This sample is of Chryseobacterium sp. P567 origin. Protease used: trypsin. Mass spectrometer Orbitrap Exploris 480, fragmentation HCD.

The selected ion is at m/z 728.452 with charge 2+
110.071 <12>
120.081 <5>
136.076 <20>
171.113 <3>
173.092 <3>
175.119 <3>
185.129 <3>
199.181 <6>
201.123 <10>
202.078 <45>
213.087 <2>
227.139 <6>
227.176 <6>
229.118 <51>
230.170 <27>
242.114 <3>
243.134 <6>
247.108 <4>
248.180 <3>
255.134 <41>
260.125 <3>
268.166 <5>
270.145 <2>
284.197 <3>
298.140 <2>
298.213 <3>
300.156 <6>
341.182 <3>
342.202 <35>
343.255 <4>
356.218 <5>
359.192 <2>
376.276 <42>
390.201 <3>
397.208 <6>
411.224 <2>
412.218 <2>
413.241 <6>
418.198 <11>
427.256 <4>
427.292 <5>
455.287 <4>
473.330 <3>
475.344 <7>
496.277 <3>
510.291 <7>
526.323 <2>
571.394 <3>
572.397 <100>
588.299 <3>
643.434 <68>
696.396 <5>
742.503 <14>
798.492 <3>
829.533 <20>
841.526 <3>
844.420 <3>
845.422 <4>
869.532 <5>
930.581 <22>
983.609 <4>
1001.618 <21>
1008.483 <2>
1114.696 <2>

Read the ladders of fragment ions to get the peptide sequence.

The neutral mass is 1454.889 Da for the 2+ precursor at m/z 728.452.

Here is the y series, read from the C-terminus and starting from water plus a proton (19.018):
y1 376.276: +357.258 = K(+229.16)
y2 475.344: +99.068 = V
y3 572.397: +97.053 = P
y4 643.434: +71.037 = A
y5 742.503: +99.069 = V
y6 829.533: +87.030 = S
y7 930.581: +101.048 = T
y8 1001.618: +71.037 = A
y9 1114.696: +113.078 = L/I
Last y ion to whole peptide (MH+): 341.20 = unidentified residues

For the b series, read from the N-terminus and start from a proton (1.007):
b2 229.118: +228.111 = maybe D + L/I, or E + V, or M + P; order not shown
b3 342.202: +113.084 = L/I
b4 455.287: +113.085 = L/I
b5 526.323: +71.036 = A

Result: <228.111>LLATSVAPVK(+229.16), incomplete where a mass is shown. L is written for L/I.

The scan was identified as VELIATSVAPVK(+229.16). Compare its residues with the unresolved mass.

228.111: VE, 228.111 by calculation
The peptide's calculated mass is 1454.891 Da.

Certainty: firm, 99%
Identified fragments:
ion	m/z
int VA	171.113
int AT	173.092
int IA	185.129
int LI-CO	199.181
a2	201.123
int LI	227.176
b2	229.118
tag ion	230.170
int ATS-H2O	242.114
int EL	243.134
int ATS	260.125
int VAP	268.166
int LIA	298.213
b3	342.202
int ELI	356.218
int ATSV	359.192
y1	376.276
int ELIA	427.256
a4	427.292
b4	455.287
y2	475.344
b5	526.323
y3	572.397
y4	643.434
b7-H2O	696.396
y5	742.503
y6	829.533
y7	930.581
y8-H2O	983.609
y8	1001.618
y9	1114.696